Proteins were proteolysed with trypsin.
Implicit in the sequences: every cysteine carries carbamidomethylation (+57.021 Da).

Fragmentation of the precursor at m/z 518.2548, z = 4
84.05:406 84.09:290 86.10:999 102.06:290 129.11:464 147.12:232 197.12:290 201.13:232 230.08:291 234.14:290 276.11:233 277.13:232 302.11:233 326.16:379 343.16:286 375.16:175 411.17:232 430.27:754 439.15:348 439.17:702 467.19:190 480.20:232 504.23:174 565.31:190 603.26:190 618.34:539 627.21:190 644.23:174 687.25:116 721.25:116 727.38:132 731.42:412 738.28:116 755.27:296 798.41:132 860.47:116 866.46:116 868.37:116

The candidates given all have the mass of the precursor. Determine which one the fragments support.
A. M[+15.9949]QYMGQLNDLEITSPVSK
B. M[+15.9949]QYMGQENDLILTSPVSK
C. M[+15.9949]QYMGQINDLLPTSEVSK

Candidate A, M[+15.9949]QYMGQLNDLEITSPVSK. Per candidate, the matched b and y ions number 11 for A, 9 for B and 8 for C.

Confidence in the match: 95%
Explained peaks: y1 (147.12); y2 (234.14); b2 (276.11); int LND (343.16); a3 (411.17); y4 (430.27); b3 (439.17); y6 (618.34); b5 (627.21); y7 (731.42); b6-NH3 (738.28); b6 (755.27); y8 (860.47); b7 (868.37)